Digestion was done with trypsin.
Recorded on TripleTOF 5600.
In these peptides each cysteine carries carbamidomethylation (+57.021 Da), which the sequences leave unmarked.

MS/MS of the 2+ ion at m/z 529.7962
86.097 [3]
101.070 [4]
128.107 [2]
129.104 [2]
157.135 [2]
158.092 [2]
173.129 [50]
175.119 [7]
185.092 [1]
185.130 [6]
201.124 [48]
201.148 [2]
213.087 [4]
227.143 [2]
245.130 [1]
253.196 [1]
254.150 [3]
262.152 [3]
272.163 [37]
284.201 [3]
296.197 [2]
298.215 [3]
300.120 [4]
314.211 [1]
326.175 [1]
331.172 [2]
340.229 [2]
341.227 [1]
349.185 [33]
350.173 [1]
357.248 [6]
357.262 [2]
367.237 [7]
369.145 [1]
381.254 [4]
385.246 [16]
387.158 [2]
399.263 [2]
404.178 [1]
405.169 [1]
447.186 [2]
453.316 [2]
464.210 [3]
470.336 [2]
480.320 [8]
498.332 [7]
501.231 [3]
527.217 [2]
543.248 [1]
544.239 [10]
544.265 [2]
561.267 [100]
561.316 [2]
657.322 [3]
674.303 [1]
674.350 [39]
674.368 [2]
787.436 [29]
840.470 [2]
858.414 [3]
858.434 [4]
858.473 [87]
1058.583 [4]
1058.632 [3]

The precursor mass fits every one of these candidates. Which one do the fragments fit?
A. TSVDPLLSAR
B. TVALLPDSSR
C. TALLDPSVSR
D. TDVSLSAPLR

Candidate B, TVALLPDSSR.

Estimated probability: 0.99
Peak identities:
86.097  imm. L/I
157.135  AL-CO internal
158.092  y1-NH3
173.129  a2
175.119  y1
185.092  PD-CO internal
185.130  AL internal
201.124  b2
213.087  PD internal
254.150  b3-H2O
262.152  y2
272.163  b3
298.215  ALL internal
300.120  PDS internal
326.175  LPD internal
331.172  y3-H2O
349.185  y3
367.237  b4-H2O
385.246  b4
447.186  y4-NH3
464.210  y4
470.336  a5
480.320  b5-H2O
498.332  b5
543.248  y5-H2O
544.239  y5-NH3
561.267  y5
657.322  y6-NH3
674.350  y6
787.436  y7
840.470  y8-H2O
858.473  y8
1058.583  parent